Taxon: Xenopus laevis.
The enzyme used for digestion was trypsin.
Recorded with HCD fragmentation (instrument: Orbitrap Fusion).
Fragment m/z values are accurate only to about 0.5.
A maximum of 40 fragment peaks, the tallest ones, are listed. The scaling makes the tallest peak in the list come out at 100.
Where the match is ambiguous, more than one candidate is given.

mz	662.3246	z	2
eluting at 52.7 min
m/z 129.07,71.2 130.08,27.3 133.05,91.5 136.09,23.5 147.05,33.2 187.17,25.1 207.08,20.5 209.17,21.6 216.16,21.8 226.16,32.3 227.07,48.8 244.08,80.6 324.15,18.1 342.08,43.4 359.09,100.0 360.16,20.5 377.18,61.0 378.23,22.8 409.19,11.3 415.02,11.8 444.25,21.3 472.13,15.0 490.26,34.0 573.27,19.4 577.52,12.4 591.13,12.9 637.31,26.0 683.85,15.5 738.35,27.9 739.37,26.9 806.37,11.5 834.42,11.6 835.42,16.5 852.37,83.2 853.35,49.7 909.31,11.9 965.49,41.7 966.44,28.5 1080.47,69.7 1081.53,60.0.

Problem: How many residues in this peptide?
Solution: 11 residues.

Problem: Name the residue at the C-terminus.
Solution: K (lysine).

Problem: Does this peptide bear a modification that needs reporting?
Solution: No, there is none to report.

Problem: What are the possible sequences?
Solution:
#1 DQDINTFITEK (prob. 99%)

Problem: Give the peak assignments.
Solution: 147.05 (y(1) +K), 377.18 (y(3) +TE), 490.26 (y(4) +I), 637.31 (y(5) +F), 738.35 (y(6) +T), 852.37 (y(7) +N), 965.49 (y(8) +I), 1080.47 (y(9) +D), 244.08 (b(2) +DQ), 359.09 (b(3) +D), 472.13 (b(4) +I), 129.07 (y(1)-H2O), 835.42 (y(7)-NH3), 227.07 (b(2)-NH3), 342.08 (b(3)-NH3), 216.16 (a(2)), 444.25 (a(4)), 806.37 (a(7)), 834.42 (b(7) or y(7)-H2O), 853.35 (y(7) iso1), 966.44 (y(8) iso1), 1081.53 (y(9) iso1)

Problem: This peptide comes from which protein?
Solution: Eukaryotic Translation initiation factor 4 gamma 1 isoform X1 (eif4g1.L, A0A8J0V8H5), residues 1418 to 1428; it is shared, with other genes numbering 2.

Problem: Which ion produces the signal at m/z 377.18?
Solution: The peak at m/z 377.18 comes from y(3), that is, the last 3 residues (TEK), charge 1+.

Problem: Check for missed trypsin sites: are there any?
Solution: None present.

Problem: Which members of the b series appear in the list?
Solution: b2, b3 and b4.